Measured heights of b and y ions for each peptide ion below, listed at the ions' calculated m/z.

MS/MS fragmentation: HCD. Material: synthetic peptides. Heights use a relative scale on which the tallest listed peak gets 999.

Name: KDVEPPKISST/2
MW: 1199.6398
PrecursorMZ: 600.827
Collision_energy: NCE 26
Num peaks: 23
120.07 37 y1
207.10 61 y2
244.13 173 b2
294.13 64 y3
343.20 133 b3
365.21 16 y7^2
397.72 20 b7^2
407.21 34 y4
472.24 516 b4
497.78 96 b9^2
535.31 19 y5
541.30 85 b10^2
569.29 51 b5
632.36 81 y6
666.35 25 b6
729.41 999 y7
794.44 89 b7
858.46 80 y8
907.52 119 b8
957.53 129 y9
994.56 40 b9
1072.55 257 y10
1081.59 15 b10

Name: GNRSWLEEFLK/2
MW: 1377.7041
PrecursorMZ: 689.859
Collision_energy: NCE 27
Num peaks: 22
147.11 820 y1
260.20 556 y2
328.17 111 b3
407.27 434 y3
415.20 32 b4
422.21 44 b7^2
486.73 285 b8^2
536.31 330 y4
560.26 362 b9^2
601.28 96 b5
604.33 36 y9^2
616.81 91 b10^2
661.35 28 y10^2
665.35 168 y5
714.37 205 b6
778.43 102 y6
843.41 444 b7
964.51 53 y7
972.45 793 b8
1051.55 119 y8
1119.52 999 b9
1232.61 930 b10

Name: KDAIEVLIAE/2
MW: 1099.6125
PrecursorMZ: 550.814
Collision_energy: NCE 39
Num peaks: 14
148.06 999 y1
219.10 833 y2
244.13 129 b2
279.15 3 b5^2
315.17 96 b3
328.68 7 b6^2
332.18 28 y3
428.25 133 b4
445.27 8 y4
557.29 197 b5
656.36 569 b6
769.45 579 b7
882.53 72 b8
953.57 5 b9

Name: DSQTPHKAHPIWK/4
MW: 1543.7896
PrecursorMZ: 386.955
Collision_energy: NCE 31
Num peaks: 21
147.11 287 y1
203.07 126 b2
251.15 23 y6^3
272.17 999 y4^2
333.19 678 y2
339.53 160 y8^3
340.70 48 y5^2
371.88 383 y9^3
376.22 28 y6^2
405.56 117 y10^3
440.26 116 y7^2
446.28 209 y3
477.26 63 y12^3
508.79 413 y8^2
543.33 645 y4
557.32 365 y9^2
607.84 60 y10^2
680.39 56 y5
751.42 119 y6
879.52 125 y7
1016.58 21 y8

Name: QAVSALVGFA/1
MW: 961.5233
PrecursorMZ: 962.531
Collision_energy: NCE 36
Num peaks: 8
200.10 825 b2
237.12 192 y2
294.14 58 y3
299.17 999 b3
386.20 133 b4
393.21 67 y4
457.24 427 b5
570.32 191 b6

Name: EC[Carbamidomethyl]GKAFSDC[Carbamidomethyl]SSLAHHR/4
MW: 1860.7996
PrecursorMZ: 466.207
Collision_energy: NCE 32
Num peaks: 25
175.12 523 y1
225.12 219 y3^2
260.64 111 y4^2
290.08 94 b2
312.18 614 y2
317.18 147 y5^2
323.16 95 y8^3
360.70 303 y6^2
390.51 30 y10^3
404.21 952 y7^2
439.53 36 y11^3
449.24 751 y3
484.23 999 y8^2
505.91 67 y13^3
520.27 851 y4
524.92 239 y14^3
541.74 606 y9^2
578.26 183 y15^3
585.26 919 y10^2
633.36 277 y5
658.79 251 y11^2
694.31 332 y12^2
720.39 300 y6
807.42 206 y7
967.45 47 y8

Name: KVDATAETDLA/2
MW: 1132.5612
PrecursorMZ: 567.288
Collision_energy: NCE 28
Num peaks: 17
203.14 160 y2
228.17 16 b2
318.17 13 y3
343.20 33 b3
358.18 53 b7^2
408.71 34 b8^2
414.23 44 b4
419.21 20 y4
466.22 83 b9^2
515.28 79 b5
522.76 30 b10^2
548.26 5 y5
586.32 110 b6
715.36 191 b7
816.41 61 b8
931.44 999 b9
1044.52 39 b10